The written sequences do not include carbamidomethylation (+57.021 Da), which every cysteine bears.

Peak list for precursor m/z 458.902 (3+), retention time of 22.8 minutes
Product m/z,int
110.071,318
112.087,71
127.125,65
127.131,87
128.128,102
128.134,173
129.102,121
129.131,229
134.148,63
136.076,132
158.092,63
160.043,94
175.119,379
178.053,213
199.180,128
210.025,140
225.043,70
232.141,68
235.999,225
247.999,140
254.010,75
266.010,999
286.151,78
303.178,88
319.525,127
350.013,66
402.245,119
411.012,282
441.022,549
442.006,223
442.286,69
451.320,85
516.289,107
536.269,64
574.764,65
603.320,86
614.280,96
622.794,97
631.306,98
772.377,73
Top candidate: LIRDCNSNVQR [99%]
Chemical formula: C54H95N21O19S | Theoretical neutral mass: 1373.6834 Da | Intensity explained: 23% | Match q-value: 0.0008 | Protein's organism: Mus musculus
Peak identities: 175.119: y1; 303.178: y2; 402.245: y3; 516.289: y4; 603.320: y5; 574.764: y9++; 631.306: y10++; 772.377: b6; 158.092: y1-NH3; 286.151: y2-NH3; 622.794: y10-NH3++; 199.180: a2; 112.087: imm(R-NH3)

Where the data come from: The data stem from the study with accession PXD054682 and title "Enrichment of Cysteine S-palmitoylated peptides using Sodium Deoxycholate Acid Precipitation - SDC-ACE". The study covers Acyrthosiphon pisum and Mus musculus. Sample details: material: tissue membrane protein fraction (pooled TMT mix of six tissues); tmt channels: kidney, heart, brain, liver, brown adipose tissue, white adipose tissue (2 replicates each), tissue mixture; extract: SDC-ACE enriched de-palmitoylated peptides; method: TMTpro labelling, high pH RP fractionation, Orbitrap Exploris 480, HCD; fraction: high pH fraction 03. The proteins had been digested by trypsin. Fragmentation: HCD.